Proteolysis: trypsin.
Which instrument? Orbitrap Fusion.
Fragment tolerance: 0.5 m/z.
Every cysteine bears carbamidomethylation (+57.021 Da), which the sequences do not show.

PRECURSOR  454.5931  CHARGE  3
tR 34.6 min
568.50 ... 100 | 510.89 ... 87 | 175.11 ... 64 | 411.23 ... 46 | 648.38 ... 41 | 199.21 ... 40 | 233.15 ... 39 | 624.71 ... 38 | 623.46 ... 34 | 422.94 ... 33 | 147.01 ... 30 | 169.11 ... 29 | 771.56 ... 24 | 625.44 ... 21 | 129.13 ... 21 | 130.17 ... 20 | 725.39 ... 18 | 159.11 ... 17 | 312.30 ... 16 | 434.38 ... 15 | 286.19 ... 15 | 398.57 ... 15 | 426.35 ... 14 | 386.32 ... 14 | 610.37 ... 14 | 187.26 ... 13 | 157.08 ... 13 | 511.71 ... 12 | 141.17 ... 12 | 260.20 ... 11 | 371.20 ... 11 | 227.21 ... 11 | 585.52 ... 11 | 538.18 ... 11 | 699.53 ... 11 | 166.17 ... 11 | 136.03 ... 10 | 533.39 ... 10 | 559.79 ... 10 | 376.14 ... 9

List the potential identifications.
ILDGLARPDVHR
Match confidence: very strong

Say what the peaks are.
- y(1), 175.11
- y(2), 312.30
- y(3), 411.23
- y(5), 623.46
- y(9)^2, 510.89
- y(10)^2, 568.50
- y(11)^2, 624.71
- b(2), 227.21
- b(11)-H2O^2, 585.52
- a(2), 199.21
- y(1)-H2O or y(2)^2, 157.08

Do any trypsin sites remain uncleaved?
Zero.

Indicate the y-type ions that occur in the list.
y1, y2, y3, y5, y9, y10 and y11.

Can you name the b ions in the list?
b2.